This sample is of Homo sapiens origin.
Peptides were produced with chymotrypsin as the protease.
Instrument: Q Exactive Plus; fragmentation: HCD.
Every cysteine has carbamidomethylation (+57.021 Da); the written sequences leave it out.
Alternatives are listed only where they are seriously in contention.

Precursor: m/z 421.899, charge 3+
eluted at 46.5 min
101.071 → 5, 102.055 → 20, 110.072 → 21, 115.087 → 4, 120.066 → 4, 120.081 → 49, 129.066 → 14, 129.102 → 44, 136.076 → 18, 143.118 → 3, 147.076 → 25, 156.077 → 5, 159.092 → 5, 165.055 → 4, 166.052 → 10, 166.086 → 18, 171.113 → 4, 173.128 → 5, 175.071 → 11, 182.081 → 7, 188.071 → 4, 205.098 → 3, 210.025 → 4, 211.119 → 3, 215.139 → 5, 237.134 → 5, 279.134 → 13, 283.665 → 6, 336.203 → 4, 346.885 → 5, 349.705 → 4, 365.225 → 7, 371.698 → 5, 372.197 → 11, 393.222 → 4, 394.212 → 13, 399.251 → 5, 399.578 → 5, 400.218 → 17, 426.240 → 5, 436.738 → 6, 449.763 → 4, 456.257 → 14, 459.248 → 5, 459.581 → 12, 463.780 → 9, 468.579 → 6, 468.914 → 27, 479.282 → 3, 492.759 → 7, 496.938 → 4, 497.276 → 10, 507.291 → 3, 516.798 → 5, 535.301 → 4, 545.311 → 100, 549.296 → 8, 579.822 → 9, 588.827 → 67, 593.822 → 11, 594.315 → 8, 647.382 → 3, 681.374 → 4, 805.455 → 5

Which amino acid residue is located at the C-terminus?
That is tyrosine (Y).

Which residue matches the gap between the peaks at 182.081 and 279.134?
Gap 97.053: proline (P), residue mass 97.053.

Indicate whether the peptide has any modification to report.
Modifications to report: none.

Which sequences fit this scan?
SSGARGTVRLPY [99%]

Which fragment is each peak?
182.081 y1+, 279.134 y2+, 647.382 y5+, 805.455 y7+, 516.798 y9++, 545.311 y10++, 588.827 y11++, 175.071 b2+, 436.738 b9++, 579.822 y11-H2O++, 147.076 a2+, 372.197 internal-SGAR, 136.076 immonium Y

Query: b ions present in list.
b2 and b9.